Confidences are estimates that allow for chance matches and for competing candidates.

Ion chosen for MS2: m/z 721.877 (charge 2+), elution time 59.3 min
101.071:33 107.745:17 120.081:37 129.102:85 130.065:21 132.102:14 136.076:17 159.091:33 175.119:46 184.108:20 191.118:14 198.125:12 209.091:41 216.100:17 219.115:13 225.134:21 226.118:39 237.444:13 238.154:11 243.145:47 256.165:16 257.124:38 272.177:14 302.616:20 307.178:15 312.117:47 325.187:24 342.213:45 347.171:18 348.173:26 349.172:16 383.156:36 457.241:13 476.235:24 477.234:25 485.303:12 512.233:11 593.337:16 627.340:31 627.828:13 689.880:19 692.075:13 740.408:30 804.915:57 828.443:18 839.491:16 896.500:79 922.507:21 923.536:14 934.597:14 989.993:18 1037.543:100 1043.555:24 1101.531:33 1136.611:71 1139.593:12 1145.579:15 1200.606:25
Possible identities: {"NKVDM(ox)VFASFIR": "confident"}
Modifications: oxidation on M5
Formula: C65H103N17O18S
Monoisotopic mass: 1441.7388 Da
Intensity explained: 37%
Bond coverage: 6 of 11
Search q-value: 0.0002
Order taken from the database: N1-K2, M5-V6, A8-I11
Identified fragments:
| m/z | ion |
|---|---|
| 120.081 | imm(F) |
| 175.119 | y(1) |
| 225.134 | b(2)-H2O |
| 226.118 | b(2)-NH3 |
| 243.145 | b(2) |
| 325.187 | b(3)-NH3 |
| 342.213 | b(3) |
| 457.241 | b(4) |
| 593.337 | y(5) |
| 689.880 | precursor-CH4SO++ |
| 740.408 | y(6) |
| 922.507 | y(8)-CH4SO |
| 1037.543 | y(9)-CH4SO |
| 1101.531 | y(9) |
| 1136.611 | y(10)-CH4SO |
| 1200.606 | y(10) |

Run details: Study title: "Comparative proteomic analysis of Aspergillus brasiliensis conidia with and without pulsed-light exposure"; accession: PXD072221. The sample derives from Aspergillus brasiliensis CBS 101740. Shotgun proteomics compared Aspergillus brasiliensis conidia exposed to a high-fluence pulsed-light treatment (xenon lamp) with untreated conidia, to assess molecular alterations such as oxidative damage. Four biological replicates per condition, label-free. Sample details: strain: CBS 101740; material: conidia; treatment: untreated control; dose: 0 J/cm2. The peptides come from proteins digested with trypsin. Acquired on Q Exactive HF.